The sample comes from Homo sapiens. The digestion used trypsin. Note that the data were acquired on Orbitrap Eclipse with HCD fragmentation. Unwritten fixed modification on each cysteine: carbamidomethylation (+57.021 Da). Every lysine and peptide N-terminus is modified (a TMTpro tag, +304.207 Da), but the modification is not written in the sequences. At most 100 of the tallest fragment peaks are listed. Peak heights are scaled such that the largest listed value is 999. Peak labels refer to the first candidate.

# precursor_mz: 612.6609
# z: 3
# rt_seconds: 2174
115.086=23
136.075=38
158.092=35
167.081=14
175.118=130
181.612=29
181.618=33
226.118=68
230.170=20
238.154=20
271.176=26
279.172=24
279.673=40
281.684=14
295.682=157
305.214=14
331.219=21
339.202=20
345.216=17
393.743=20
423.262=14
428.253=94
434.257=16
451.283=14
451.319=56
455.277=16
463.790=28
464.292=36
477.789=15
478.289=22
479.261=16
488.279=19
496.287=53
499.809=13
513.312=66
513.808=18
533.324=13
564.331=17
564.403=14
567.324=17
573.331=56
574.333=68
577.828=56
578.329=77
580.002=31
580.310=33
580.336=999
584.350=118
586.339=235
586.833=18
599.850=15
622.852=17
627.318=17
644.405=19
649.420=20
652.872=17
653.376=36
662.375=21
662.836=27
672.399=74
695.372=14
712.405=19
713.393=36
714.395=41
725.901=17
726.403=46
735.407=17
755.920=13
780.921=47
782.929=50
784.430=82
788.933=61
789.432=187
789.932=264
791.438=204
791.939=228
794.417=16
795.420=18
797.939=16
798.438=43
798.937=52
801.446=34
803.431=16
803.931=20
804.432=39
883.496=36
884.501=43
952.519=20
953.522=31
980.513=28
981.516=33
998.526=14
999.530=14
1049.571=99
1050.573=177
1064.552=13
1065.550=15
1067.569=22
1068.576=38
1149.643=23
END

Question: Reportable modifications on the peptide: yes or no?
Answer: Yes, it carries phosphorylation on S5.

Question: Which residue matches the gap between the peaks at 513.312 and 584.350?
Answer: The gap comes to 71.038. The residue that fits is alanine (A), residue mass 71.037.

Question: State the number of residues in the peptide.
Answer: 13 residues in total.

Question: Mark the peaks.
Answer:
* 158.09 = y1-NH3
* 175.12 = y1
* 271.18 = y2-NH3
* 295.68 = b2++
* 305.21 = cleaved tag
* 339.20 = int PQL
* 345.22 = b3++
* 393.74 = b4++
* 428.25 = b5-H3PO4++
* 434.26 = b1
* 477.79 = b6-H3PO4++
* 496.29 = y4-NH3
* 513.31 = y4
* 567.32 = y5-NH3
* 573.33 = b2-NH3
* 577.83 = b8-H3PO4++
* 578.33 = b8-H3PO4++ M+1
* 580.00 = precursor-H3PO4+++
* 584.35 = y5
* 652.87 = y12-H3PO4++
* 672.40 = b3-NH3
* 713.39 = y6
* 725.90 = b11-H3PO4++
* 784.43 = y7
* 883.50 = y8
* 952.52 = y9-H3PO4
* 1049.57 = y10-H3PO4

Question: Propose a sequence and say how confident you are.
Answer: {"ERVPS[Phospho]VAEAPQLR": "confident, 99%"}

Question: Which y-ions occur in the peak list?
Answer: y1, y4, y5, y6, y7 and y8.